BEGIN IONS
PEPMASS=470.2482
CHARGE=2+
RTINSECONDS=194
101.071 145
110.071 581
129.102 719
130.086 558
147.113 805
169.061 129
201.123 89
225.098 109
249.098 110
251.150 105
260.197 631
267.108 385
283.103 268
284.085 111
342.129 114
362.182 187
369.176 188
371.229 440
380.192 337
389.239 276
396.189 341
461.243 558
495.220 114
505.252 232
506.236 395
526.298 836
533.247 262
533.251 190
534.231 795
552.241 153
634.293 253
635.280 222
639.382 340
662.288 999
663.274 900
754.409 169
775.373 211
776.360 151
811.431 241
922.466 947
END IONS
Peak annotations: b(6)-H2O (662.288), b(6)-NH3 (663.274), y(4) (526.298), y(1) (147.113), b(5)-NH3 (534.231), y(1)-H2O (129.102), y(2) (260.197), imm H (110.071), y(1)-NH3 (130.086), precursor-H2O++ (461.243), y(3)-H2O (371.229), int. HE (267.108), b(4)-H2O (396.189), y(5) (639.382), int. IHE (380.192), y(3) (389.239), b(3)-H2O (283.103), b(5)-H2O (533.247), y(7) (811.431), b(7)-H2O (775.373), int. IHE-H2O (362.182), y(6) (754.409), b(7)-NH3 (776.360), a(1) (101.071), b(2)-NH3 (169.061), int. DIHE (495.220), b(3)-NH3 (284.085), int. HE-H2O (249.098), int. IH (251.150)
Proposed sequence: QGDIHELK, 99%
Calculated monoisotopic mass: 938.4821 Da; Cleavages seen: 7 of 7; Neutral mass: 938.482 Da; Order not fixed by the main ion series: none

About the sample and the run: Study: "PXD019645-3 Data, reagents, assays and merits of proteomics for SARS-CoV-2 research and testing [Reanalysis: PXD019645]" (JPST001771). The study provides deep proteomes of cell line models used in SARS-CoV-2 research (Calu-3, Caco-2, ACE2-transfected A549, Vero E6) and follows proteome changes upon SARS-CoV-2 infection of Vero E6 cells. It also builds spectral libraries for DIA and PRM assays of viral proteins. Cell lysates digested, peptides fractionated into many fractions (possibly stable isotope labelled), analysed by LC-MS/MS on an Orbitrap Fusion Lumos; reanalysed with MaxQuant. Experimental condition: material: cells. Proteins were cut into peptides with trypsin. Tandem mass spectra were obtained on Orbitrap Fusion Lumos.